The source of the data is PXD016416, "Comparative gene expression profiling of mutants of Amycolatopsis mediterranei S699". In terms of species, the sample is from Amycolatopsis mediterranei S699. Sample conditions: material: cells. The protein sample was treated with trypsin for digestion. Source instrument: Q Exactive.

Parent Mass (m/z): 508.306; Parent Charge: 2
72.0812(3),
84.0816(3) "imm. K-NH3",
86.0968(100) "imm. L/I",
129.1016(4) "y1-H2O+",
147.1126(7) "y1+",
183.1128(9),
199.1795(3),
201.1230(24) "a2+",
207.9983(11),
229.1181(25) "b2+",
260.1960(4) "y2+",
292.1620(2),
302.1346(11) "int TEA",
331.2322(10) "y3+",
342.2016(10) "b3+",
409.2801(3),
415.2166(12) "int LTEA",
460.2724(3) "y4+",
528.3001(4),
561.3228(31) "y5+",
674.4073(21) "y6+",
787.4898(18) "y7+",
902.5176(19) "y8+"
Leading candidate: LDLLTEAIK (99%)
Calculated mass: 1014.5961 Da
Intensity explained: 90%
Cleavages seen: 8 of 8
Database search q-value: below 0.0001
From protein: Inosine 5-monophosphate dehydrogenase (RAM_03950, A0A9R0NRF6)
Measured neutral mass: 1014.597 Da
Order not shown by the fragments: none